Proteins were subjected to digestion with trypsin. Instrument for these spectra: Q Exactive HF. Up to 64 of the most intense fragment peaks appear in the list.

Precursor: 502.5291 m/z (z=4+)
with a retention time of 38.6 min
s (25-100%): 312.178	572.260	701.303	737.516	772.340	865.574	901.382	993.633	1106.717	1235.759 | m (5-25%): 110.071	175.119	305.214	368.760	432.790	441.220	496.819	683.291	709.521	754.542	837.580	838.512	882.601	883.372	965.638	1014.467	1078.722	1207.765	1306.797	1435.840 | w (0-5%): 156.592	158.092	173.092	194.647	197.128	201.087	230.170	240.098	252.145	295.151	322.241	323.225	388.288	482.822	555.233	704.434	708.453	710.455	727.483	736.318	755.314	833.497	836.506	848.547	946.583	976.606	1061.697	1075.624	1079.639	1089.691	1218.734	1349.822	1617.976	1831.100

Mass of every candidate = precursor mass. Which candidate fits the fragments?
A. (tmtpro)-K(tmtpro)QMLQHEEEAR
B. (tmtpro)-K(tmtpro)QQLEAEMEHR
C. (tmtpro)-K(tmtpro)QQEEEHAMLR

Answer B: (tmtpro)-K(tmtpro)QQLEAEMEHR.

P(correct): 99%
Fragment ions:
* 175.119 = y(1)
* 312.178 = y(2)
* 156.592 = y(2)^2
* 441.220 = y(3)
* 572.260 = y(4)
* 701.303 = y(5)
* 772.340 = y(6)
* 901.382 = y(7)
* 1014.467 = y(8)
* 737.516 = b(1)
* 865.574 = b(2)
* 993.633 = b(3)
* 1106.717 = b(4)
* 1235.759 = b(5)
* 1306.797 = b(6)
* 1435.840 = b(7)
* 158.092 = y(1)-NH3
* 295.151 = y(2)-NH3
* 555.233 = y(4)-NH3
* 683.291 = y(5)-H2O
* 755.314 = y(6)-NH3
* 883.372 = y(7)-H2O
* 848.547 = b(2)-NH3
* 976.606 = b(3)-NH3
* 1089.691 = b(4)-NH3
* 1218.734 = b(5)-NH3
* 709.521 = a(1)
* 837.580 = a(2)
* 965.638 = a(3)
* 1078.722 = a(4)
* 1207.765 = a(5)
* 173.092 = EA-CO internal
* 201.087 = EA internal
* 110.071 = Imm-H
* 305.214 = intact tag